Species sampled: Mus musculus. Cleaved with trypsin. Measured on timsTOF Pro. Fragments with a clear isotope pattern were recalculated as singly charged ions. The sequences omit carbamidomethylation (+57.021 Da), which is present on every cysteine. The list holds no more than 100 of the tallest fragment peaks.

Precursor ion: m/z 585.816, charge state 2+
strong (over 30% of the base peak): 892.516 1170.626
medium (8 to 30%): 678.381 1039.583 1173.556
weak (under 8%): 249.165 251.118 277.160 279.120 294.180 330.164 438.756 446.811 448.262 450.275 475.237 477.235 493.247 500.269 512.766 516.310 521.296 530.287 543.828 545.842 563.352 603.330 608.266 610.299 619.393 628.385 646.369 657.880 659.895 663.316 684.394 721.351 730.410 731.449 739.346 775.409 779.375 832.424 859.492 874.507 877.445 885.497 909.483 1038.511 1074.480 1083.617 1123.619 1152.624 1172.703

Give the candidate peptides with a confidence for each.
  MFK[+86.0368]DIGVFK	90%

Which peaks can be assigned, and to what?
a(2) 251.118
y(2)-NH3 277.160
b(2) 279.120
y(2) 294.180
y(4) 450.275
b(3)-H2O 475.237
internal-FK[+86.0368]D 477.235
b(3) 493.247
internal-K[+86.0368]DIG 500.269
b(8)++ 512.766
y(5) 563.352
b(4) 608.266
y(6) 678.381
b(5) 721.351
y(7)-H2O 874.507
b(7) 877.445
y(7) 892.516
y(8) 1039.583
precursor 1170.626

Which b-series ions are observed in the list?
b2, b3, b4, b5, b7 and b8.